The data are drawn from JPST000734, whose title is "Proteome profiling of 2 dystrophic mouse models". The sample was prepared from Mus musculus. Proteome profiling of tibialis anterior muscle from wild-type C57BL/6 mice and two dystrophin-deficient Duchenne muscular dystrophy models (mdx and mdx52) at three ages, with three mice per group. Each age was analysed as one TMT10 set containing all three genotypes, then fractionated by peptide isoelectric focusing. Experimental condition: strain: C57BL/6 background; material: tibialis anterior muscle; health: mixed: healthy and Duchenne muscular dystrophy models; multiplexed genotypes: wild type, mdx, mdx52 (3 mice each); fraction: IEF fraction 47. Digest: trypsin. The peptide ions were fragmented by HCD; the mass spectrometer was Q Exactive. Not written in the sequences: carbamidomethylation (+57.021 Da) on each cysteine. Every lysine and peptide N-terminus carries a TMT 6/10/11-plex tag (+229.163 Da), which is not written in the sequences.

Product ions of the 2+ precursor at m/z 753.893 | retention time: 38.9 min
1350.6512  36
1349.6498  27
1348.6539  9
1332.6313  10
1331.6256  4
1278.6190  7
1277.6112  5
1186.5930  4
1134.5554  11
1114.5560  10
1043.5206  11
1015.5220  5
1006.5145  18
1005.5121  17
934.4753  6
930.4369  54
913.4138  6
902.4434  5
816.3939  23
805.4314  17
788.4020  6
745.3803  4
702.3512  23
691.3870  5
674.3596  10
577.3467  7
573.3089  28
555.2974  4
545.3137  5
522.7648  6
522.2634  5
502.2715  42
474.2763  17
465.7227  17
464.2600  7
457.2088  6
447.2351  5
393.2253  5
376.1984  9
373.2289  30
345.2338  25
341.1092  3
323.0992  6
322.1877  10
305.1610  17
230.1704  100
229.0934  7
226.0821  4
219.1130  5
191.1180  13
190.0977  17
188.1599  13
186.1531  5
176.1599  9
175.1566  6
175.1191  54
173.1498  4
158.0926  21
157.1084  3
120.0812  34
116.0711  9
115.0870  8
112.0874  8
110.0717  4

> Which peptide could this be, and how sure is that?
1. E[Methyl]EAENNLAAFR	very likely, 90%

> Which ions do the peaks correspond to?
* 112.0874 = Imm-R-NH3
* 120.0812 = Imm-F
* 157.1084 = y1-H2O
* 158.0926 = y1-NH3
* 175.1191 = y1
* 191.1180 = internal AF-CO
* 219.1130 = internal AF
* 229.0934 = internal NN
* 230.1704 = whole tag
* 305.1610 = y2-NH3
* 322.1877 = y2
* 345.2338 = a1
* 373.2289 = b1
* 376.1984 = y3-NH3
* 393.2253 = y3
* 447.2351 = y4-NH3
* 464.2600 = y4
* 474.2763 = a2
* 502.2715 = b2
* 545.3137 = a3
* 555.2974 = b3-H2O
* 573.3089 = b3
* 577.3467 = y5
* 674.3596 = y6-NH3
* 691.3870 = y6
* 702.3512 = b4
* 745.3803 = p-NH3 2+
* 788.4020 = y7-NH3
* 805.4314 = y7
* 816.3939 = b5
* 902.4434 = a6
* 913.4138 = b6-NH3
* 930.4369 = b6
* 934.4753 = y8
* 1005.5121 = y9
* 1006.5145 = y9 isotope
* 1015.5220 = a7
* 1043.5206 = b7
* 1114.5560 = b8
* 1134.5554 = y10

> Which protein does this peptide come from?
Desmin (Des, P31001), residues 201 to 211.

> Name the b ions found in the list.
b1, b2, b3, b4, b5, b6, b7 and b8.